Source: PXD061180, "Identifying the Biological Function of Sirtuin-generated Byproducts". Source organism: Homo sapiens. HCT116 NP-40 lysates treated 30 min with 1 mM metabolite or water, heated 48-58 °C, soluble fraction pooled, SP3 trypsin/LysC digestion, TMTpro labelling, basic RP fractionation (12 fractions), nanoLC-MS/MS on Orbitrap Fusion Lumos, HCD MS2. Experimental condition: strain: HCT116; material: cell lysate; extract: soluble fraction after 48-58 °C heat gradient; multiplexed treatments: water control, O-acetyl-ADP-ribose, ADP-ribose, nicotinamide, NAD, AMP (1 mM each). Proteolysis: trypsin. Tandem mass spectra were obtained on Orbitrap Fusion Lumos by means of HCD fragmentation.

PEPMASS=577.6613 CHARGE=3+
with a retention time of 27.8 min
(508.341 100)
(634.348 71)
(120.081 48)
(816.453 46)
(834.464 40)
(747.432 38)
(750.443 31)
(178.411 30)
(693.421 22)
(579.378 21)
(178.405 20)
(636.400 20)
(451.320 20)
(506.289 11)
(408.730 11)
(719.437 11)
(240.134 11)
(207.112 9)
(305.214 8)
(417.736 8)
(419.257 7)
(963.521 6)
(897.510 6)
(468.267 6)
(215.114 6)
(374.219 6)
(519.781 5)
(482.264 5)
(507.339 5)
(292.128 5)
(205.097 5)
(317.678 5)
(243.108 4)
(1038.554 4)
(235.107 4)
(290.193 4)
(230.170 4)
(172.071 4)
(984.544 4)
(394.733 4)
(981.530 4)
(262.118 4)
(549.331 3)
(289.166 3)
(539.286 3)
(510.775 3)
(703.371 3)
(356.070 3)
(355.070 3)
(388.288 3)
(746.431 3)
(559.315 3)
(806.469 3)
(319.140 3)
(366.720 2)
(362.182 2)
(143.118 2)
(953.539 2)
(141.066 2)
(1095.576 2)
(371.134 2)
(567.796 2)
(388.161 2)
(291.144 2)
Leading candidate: [TMTpro]-NSAGLSFGGGAGK[TMTpro]
Conf.: very high
Chemical formula: C63[13C]14H125N17[15N]4O23 | Monoisotopic mass: 1729.9608 Da | Precursor mass error: +0.7 ppm | Intensity explained: 77% | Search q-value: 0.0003 | From protein: Pyruvate dehydrogenase phosphatase regulatory subunit, mitochondrial (PDPR, Q8NCN5) | Protein positions: 385-397 | Measured neutral mass: 1729.962 Da | Peptide ends: one end was not made by the enzyme | Order taken from the database: A3-G4
Fragment assignments:
immonium F: 120.081
int(GGG): 172.071
int(FG): 205.097
int(SF-CO): 207.112
int(SF): 235.107
int(GGGA): 243.108
int(FGG): 262.118
y3++: 290.193
int(SFG): 292.128
intact tag: 305.214
int(FGGG): 319.140
b1: 419.257
y1: 451.320
b2: 506.289
y2: 508.341
a3: 549.331
b3-H2O: 559.315
y3: 579.378
b4: 634.348
y4: 636.400
y5: 693.421
a5: 719.437
b5: 747.432
y6: 750.443
a6: 806.469
b6-H2O: 816.453
b6: 834.464
y7: 897.510
a7: 953.539
b7-H2O: 963.521
b7: 981.530
y8: 984.544
b8: 1038.554
b9: 1095.576